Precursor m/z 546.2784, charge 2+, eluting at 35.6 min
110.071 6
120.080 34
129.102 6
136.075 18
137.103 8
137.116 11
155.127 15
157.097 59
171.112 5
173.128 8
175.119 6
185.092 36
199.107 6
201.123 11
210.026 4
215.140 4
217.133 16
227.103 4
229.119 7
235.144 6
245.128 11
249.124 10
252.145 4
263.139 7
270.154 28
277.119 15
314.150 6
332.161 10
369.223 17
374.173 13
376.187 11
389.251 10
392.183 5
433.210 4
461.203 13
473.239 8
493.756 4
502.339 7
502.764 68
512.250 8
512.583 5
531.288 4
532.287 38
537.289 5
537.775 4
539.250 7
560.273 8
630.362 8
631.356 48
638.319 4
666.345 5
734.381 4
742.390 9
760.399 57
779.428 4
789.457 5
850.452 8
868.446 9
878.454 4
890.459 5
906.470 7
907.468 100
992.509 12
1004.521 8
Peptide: SPFEVYVDK(+8)
Est. probability: 99%
Modifications: a heavy SILAC label on K9
Chemical formula: C45[13C]6H74N8[15N]2O16
Theoretical neutral mass: 1090.5426 Da
Error: -0.3 ppm
Protein: Filamin-A (FLNA, P21333)
Protein positions: 368-376
Taxon: Homo sapiens
Order taken from the database: none
Fragment annotation: 907.468 y7, 502.764 y8^2, 157.097 a2, 760.399 y6, 631.356 y5, 532.287 y4, 185.092 b2, 120.080 imm(F), 270.154 y2, 136.075 imm(Y), 369.223 y3, 217.133 internal PF-28, 155.127 y1, 277.119 internal FE, 461.203 b4, 374.173 internal PFE, 245.128 internal PF, 137.116 y1-18, 376.187 internal FEV, 201.123 internal EV-28, 249.124 internal FE-28, 332.161 b3, 742.390 y6-18, 560.273 b5, 1004.521 y8, 473.239 internal PFEV, 263.139 internal VY, 229.119 internal EV, 539.250 internal FEVY, 314.150 b3-18, 235.144 internal VY-28, 392.183 internal EVY, 433.210 a4, 493.756 y8-18^2, 252.145 y2-18

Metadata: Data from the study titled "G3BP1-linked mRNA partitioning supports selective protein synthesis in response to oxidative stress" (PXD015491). In terms of species, the sample is from Homo sapiens. Sample details: strain: PC-3; material: cells; extract: streptavidin pull-down of APEX-biotinylated proteins; silac mix: light empty-vector APEX control and heavy APEX-G3BP1. Proteolysis: trypsin. Spectra were acquired by HCD fragmentation; the instrument was Orbitrap Fusion Lumos.